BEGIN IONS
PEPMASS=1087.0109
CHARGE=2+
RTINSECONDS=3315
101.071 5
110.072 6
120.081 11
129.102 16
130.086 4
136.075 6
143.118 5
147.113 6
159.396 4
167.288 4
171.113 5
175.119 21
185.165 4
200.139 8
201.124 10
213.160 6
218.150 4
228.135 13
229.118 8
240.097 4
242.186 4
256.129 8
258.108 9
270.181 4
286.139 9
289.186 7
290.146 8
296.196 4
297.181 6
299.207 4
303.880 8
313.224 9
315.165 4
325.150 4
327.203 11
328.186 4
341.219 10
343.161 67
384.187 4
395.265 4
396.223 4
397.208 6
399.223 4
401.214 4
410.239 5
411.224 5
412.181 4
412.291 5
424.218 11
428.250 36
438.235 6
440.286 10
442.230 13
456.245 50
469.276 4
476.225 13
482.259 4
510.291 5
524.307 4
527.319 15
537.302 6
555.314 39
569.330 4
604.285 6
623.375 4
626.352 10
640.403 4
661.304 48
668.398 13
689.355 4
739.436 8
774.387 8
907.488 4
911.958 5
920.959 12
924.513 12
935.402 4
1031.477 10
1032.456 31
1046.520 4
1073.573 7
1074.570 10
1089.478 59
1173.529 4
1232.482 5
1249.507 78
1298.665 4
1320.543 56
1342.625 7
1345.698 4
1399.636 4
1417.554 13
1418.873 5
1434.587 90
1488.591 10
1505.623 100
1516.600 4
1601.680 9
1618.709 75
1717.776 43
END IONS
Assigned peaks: no assignments
Putative peptide: no confident match

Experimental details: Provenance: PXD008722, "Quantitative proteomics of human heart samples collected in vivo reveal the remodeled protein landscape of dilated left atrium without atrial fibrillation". Sample origin: Homo sapiens. Sample conditions: material: right atrium biopsy; clinical group: mitral valve regurgitation; fraction: 10. Enzyme: trypsin. The peptide ions were fragmented by HCD; the mass spectrometer was Q Exactive.